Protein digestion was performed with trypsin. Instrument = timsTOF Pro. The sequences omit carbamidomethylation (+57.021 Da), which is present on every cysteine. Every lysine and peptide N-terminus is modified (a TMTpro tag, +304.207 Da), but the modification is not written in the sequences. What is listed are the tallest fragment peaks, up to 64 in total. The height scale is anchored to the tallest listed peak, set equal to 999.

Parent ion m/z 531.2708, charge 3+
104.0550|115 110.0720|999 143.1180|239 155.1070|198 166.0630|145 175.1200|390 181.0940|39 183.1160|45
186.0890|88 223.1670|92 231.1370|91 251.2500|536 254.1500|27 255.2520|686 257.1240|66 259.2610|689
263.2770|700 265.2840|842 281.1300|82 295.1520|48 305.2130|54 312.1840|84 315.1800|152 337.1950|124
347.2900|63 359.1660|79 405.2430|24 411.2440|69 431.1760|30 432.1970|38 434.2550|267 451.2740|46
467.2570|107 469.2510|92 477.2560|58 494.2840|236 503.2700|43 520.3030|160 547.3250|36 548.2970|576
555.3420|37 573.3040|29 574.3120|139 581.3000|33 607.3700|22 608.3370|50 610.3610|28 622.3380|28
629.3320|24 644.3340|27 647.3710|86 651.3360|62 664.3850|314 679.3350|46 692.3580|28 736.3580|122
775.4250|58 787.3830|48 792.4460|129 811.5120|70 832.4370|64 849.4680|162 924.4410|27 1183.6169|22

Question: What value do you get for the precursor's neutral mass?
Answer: (m/z − 1.00728) × 3 = 1590.791 Da.

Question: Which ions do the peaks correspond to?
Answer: y_1 175.1200, y_3 411.2440, b_1 434.2550, b_2 548.2970, b_3 679.3350, b_4 736.3580, y_2-NH3 295.1520, y_4-CH4SO 494.2840, y_6-CH4SO 664.3850, y_7-CH4SO 792.4460, y_8-CH4SO 849.4680, a_2 520.3030, a_3 651.3360, immonium H 110.0720, whole tag 305.2130

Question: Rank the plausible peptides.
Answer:
1. ENMGQGIM(+15.99)VHR [0.99]

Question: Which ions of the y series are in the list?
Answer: y1 and y3.

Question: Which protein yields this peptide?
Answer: Epoxide hydrolase (LOC100758590, A0A8C2QP60), residues 376 to 386 (other genes whose proteins hold it: 2).

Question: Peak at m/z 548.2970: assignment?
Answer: The signal at m/z 548.2970 is annotated b_2: the first 2 residues (EN), charge 1+.

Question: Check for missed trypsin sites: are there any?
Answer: No missed sites.